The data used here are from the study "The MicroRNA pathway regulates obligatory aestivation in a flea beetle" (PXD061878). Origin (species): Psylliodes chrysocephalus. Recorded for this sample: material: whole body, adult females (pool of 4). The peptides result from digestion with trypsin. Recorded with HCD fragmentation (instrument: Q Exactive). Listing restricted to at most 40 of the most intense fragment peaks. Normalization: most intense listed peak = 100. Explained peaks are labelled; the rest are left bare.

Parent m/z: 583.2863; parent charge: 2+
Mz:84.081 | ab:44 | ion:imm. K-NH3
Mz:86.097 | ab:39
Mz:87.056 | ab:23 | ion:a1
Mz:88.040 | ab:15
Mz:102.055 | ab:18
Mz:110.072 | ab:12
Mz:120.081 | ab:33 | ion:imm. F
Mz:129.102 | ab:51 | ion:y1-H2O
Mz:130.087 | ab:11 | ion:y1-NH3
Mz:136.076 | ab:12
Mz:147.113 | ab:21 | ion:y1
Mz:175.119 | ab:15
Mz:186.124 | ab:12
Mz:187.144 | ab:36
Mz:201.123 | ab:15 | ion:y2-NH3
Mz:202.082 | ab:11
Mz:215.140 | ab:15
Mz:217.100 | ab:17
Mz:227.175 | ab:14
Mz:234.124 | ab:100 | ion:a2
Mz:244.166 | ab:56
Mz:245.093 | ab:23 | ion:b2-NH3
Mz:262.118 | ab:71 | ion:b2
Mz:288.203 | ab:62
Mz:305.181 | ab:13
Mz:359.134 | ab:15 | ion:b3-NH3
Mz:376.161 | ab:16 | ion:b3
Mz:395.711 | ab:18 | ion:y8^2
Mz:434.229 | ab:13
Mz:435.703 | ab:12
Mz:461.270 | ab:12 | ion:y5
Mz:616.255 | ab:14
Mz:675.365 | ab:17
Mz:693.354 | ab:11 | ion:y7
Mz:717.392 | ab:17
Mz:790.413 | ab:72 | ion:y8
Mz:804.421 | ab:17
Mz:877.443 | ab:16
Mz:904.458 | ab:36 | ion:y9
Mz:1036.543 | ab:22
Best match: NFNPTMATAAK
Confidence: almost certain
Molecular formula: C50H80N14O16S
Theoretical neutral mass: 1164.5597 Da
Bond coverage: 5 of 10
Source protein: Succinyl-CoA:3-ketoacid-coenzyme A transferase (PSYICH_LOCUS3813, A0A9P0G913)
Residues: 232-242
Measured neutral mass: 1164.558 Da